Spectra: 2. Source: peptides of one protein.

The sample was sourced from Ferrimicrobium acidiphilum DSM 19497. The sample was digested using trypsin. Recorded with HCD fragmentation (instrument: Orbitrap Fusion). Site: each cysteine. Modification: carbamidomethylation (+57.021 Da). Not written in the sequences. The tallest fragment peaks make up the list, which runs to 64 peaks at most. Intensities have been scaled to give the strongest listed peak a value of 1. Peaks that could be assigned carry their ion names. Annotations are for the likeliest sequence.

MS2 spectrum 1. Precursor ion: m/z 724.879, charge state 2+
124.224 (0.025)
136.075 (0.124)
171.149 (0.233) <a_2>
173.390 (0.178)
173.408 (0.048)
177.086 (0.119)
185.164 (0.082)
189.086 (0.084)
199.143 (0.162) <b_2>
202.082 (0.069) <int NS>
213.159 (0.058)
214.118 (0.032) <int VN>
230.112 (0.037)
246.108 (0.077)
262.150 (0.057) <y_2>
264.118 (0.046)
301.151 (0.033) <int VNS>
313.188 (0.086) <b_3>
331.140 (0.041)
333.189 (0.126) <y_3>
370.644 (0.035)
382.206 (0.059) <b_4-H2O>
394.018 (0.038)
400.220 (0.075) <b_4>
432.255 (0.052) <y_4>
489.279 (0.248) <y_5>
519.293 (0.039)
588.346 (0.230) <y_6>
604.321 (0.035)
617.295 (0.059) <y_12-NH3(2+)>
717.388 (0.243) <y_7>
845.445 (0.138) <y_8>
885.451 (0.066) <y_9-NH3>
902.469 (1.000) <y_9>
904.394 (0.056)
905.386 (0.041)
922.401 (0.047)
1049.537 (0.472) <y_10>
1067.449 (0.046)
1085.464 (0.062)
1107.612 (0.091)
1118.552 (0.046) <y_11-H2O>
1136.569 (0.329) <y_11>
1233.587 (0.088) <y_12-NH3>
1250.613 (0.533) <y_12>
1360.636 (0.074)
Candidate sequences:
- VVNSFGQEVGVASR 99%

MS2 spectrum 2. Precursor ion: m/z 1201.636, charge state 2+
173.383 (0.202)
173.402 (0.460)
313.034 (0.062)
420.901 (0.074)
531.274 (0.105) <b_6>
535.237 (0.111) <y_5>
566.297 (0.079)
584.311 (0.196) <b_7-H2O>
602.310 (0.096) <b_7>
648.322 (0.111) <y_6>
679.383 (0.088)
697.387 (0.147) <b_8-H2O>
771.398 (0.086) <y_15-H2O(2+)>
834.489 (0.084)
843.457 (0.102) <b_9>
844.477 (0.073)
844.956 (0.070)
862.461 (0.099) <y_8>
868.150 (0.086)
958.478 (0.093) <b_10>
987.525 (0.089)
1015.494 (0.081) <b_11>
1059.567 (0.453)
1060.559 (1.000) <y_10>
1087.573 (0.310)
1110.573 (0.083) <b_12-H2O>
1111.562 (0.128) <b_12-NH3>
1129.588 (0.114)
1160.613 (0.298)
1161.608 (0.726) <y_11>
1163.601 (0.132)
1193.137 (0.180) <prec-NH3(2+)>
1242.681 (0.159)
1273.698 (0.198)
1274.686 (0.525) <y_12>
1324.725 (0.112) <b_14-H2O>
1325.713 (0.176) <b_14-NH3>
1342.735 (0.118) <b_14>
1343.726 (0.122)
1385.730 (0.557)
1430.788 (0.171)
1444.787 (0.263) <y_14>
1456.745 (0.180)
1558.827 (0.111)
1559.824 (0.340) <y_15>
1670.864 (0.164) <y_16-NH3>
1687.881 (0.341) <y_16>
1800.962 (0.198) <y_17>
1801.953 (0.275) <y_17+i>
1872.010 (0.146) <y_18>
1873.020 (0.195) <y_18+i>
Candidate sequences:
- LATSSAALQDGLLTPTTIIN[Deamidated]DTGK 90%

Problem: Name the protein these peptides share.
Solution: Penicillin-binding protein PbpB (pbpB1, A0A0D8FXR8).

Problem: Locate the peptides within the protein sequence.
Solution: VVNSFGQEVGVASR (216-229), LATSSAALQDGLLTPTTIINDTGK (342-365).

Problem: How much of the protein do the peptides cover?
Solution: They cover 38 of 691 residues (5%).